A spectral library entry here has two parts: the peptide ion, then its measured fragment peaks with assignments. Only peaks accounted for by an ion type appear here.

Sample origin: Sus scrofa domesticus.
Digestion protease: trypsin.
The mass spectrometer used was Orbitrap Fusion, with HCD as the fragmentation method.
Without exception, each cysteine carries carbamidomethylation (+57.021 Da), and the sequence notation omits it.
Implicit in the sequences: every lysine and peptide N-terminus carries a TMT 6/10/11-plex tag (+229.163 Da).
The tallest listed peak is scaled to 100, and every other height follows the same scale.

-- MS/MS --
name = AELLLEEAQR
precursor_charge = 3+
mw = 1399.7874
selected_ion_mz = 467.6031
# MZ;rel. int.;annotation
101.071;2.56;imm Q
102.055;6.60;imm E
158.092;8.06;y1-17
175.119;27.22;y1
200.103;5.41;internal-AQ
215.139;7.15;internal-EL-28
230.170;20.85;whole tag
231.097;2.90;internal-EE-28
241.081;4.64;internal-EE-18
243.133;6.41;internal-EL
259.092;3.42;internal-EE
273.212;7.77;a1
286.151;9.83;y2-17
301.207;17.44;b1
303.177;5.26;y2
311.135;2.37;internal-EAQ-18
329.145;1.98;internal-EAQ
357.188;5.44;y3-17
372.174;2.05;internal-LEE
374.214;21.44;y3
402.254;20.20;a2
430.249;100.00;b2
485.246;4.19;y4-18
503.257;24.37;y4
515.338;23.23;a3
543.333;83.59;b3
614.288;9.22;y5-18
628.422;9.08;a4
632.299;34.74;y5
656.417;40.99;b4
745.383;15.44;y6
769.501;4.16;b5
How sure: high, 99%

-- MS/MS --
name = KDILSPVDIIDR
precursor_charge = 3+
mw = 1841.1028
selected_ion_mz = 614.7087
# MZ;rel. int.;annotation
158.092;5.79;y1-17
175.119;55.13;y1
230.170;76.46;whole tag
273.119;7.30;y2-17
312.155;12.04;internal-PVD
351.731;100.00;b2^2
408.273;20.39;b3^2
464.816;15.15;b4^2
499.326;10.97;b5-18^2
508.331;17.59;b5^2
516.313;32.08;y4
548.339;6.30;b6-17^2
631.342;8.58;y5
663.904;42.24;b8^2
702.455;7.39;b2
730.404;7.17;y6
815.538;6.13;b3
827.460;16.80;y7
914.491;12.90;y8
1027.578;8.23;y9
1140.655;8.14;y10
How sure: high, 99%